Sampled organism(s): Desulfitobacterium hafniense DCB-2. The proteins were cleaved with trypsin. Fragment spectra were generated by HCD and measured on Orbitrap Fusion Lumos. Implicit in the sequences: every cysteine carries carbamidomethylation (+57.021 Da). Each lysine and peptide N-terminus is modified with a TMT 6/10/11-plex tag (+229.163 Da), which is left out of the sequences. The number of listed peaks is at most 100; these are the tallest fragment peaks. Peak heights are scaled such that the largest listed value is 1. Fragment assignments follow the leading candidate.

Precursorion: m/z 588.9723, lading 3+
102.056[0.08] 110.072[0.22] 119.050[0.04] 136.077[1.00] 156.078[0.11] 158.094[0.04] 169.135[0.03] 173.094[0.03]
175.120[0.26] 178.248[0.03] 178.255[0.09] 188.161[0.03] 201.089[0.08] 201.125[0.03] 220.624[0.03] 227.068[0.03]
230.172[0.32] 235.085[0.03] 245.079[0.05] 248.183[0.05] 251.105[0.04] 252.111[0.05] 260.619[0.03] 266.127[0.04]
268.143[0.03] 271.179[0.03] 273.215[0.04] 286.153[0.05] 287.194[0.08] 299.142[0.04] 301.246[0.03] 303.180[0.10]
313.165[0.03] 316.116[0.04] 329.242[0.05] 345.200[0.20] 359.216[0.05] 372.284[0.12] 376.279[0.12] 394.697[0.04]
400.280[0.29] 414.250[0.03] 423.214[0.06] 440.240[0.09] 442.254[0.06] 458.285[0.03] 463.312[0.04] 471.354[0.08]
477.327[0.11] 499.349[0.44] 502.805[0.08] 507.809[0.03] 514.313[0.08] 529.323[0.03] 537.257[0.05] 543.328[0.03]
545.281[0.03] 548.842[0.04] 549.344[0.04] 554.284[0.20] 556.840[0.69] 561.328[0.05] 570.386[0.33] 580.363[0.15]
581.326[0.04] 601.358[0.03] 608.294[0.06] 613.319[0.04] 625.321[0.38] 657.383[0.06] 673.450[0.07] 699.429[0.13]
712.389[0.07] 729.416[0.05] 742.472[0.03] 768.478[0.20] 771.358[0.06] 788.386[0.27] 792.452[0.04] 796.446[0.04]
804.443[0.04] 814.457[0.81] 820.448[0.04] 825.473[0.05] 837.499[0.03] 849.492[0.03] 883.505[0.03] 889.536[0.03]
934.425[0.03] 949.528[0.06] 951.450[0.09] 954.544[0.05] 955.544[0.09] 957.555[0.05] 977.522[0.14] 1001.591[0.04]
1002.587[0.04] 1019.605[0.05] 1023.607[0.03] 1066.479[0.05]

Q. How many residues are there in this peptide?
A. A total of 13 residues.

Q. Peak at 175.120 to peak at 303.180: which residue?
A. A difference of 128.060 is observed; it matches glutamine (Q), residue mass 128.059.

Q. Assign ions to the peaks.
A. 175.120 -> y1 +R, 303.180 -> y2 +Q, 440.240 -> y3 +H, 220.624 -> y3²⁺, 554.284 -> y4 +N, 625.321 -> y5 +A, 313.165 -> y5²⁺, 788.386 -> y6 +Y, 394.697 -> y6²⁺, 951.450 -> y7 +Y, 1066.479 -> y8 +D, 287.194 -> b1 +G, 400.280 -> b2 +L, 499.349 -> b3 +V, 570.386 -> b4 +A, 699.429 -> b5 +E, 814.457 -> b6 +D, 977.522 -> b7 +Y, 158.094 -> y1-NH3, 286.153 -> y2-NH3, 423.214 -> y3-NH3, 537.257 -> y4-NH3, 608.294 -> y5-NH3, 771.358 -> y6-NH3, 934.425 -> y7-NH3, 796.446 -> b6-H2O, 372.284 -> a2, 471.354 -> a3, 949.528 -> a7, 173.094 -> internal-AE-CO, 201.089 -> internal-AE, 227.068 -> internal-ED-H2O, 245.079 -> internal-ED, 252.111 -> internal-NH, 266.127 -> internal-HQ, 316.116 -> internal-AED, 102.056 -> Imm-E, 110.072 -> Imm-H, 136.077 -> Imm-Y, 230.172 -> intact tag

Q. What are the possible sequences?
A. GLVAEDYYANHQR
Reliability: 99%

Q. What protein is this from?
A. GCN5-related N-acetyltransferase (Dhaf_1259, B8G1A1), residues 177 to 189.

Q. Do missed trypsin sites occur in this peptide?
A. Count: 0.

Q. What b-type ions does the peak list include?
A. b1, b2, b3, b4, b5, b6 and b7.

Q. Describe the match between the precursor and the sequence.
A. The expected m/z is 588.9671, making the error +8.9 ppm.